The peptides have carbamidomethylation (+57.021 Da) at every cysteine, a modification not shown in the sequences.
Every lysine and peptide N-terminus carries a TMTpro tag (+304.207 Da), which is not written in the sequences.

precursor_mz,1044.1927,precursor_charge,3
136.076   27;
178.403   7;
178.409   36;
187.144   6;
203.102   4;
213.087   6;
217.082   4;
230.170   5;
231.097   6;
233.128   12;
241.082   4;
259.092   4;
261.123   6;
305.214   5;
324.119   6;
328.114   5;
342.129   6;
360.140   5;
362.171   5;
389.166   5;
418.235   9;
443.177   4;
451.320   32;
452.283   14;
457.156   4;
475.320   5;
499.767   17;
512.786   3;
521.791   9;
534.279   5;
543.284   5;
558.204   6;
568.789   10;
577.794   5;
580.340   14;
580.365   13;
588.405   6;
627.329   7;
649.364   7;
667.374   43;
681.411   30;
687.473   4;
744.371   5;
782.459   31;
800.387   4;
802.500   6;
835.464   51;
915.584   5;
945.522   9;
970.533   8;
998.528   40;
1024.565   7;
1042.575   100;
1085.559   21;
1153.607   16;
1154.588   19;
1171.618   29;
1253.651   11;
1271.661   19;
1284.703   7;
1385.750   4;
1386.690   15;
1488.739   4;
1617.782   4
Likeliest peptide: FQSPAYSSVDTEETIEPYTTEK
Chance of being right: 0.99
Chemical formula: C127[13C]14H214N26[15N]4O49 | Error: +1.1 ppm | Intensity explained: 79% | Backbone bonds with an ion: 17 of 21 | Protein match: Protein arginine N-methyltransferase 9 (PRMT9, Q6P2P2) | Location: 335-356 | Taxon: Homo sapiens | Stretches of unproven order: P4-A5, S8-V9, T11-E13
Fragment assignments: immonium Y at 136.076, int TT at 203.102, int TE-H2O at 213.087, int DT at 217.082, int TE at 231.097, int PY-CO at 233.128, int EE-H2O at 241.082, int EE at 259.092, int PY at 261.123, whole tag at 305.214, int TEE-H2O at 342.129, int TEE at 360.140, int PYT at 362.171, int SSVD at 389.166, y1 at 451.320, b1 at 452.283, y6-H2O 2+ at 512.786, y6 2+ at 521.791, y7-NH3 2+ at 577.794, b2 at 580.340, y2 at 580.365, b3-H2O at 649.364, b3 at 667.374, y3 at 681.411, y4 at 782.459, b5 at 835.464, y5 at 945.522, a6 at 970.533, b6 at 998.528, y6-H2O at 1024.565, y6 at 1042.575, b7 at 1085.559, y7-H2O at 1153.607, b8-H2O at 1154.588, y7 at 1171.618, b9-H2O at 1253.651, b9 at 1271.661, y8 at 1284.703, y9 at 1385.750, b10 at 1386.690

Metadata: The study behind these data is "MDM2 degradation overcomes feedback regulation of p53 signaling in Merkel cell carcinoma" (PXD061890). Organism: Homo sapiens. enzyme=trypsin. The peptide ions were fragmented by HCD; the mass spectrometer was Orbitrap Fusion Lumos.